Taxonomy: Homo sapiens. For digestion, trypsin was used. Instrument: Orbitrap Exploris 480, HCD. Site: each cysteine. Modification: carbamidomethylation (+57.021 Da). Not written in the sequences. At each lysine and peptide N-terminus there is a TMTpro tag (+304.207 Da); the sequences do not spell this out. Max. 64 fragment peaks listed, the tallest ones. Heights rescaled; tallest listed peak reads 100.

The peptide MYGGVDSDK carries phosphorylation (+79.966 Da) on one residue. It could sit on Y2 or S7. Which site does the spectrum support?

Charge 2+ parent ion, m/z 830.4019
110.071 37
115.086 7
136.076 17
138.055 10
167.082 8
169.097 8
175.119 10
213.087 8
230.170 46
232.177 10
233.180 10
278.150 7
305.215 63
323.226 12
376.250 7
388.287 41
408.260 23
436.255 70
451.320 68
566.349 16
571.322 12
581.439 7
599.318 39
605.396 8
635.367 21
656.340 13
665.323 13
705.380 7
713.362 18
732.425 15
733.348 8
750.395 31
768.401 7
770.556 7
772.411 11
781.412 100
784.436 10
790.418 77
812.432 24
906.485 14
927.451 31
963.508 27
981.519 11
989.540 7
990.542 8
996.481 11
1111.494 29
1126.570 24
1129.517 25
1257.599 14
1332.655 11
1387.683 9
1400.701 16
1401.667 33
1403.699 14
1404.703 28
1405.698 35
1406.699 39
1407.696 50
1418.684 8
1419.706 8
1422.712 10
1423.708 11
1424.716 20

S7 carries the modification: MYGGVDS(ph)DK. Ion evidence (b2 at 599.318, b5 at 812.432 and b6 at 927.451) fits S7, not Y2.

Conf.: firm
Fragment assignments: 451.320 = y1 | 566.349 = y2 | 733.348 = y3 | 436.255 = b1 | 599.318 = b2 | 656.340 = b3 | 713.362 = b4 | 812.432 = b5 | 927.451 = b6 | 635.367 = y3-H3PO4 | 750.395 = y4-H3PO4 | 906.485 = y6-H3PO4 | 963.508 = y7-H3PO4 | 1126.570 = y8-H3PO4 | 996.481 = b7-H3PO4 | 1111.494 = b8-H3PO4 | 408.260 = a1 | 571.322 = a2 | 784.436 = a5 | 781.412 = p-H3PO4(2+) | 136.076 = Y immonium | 305.215 = whole tag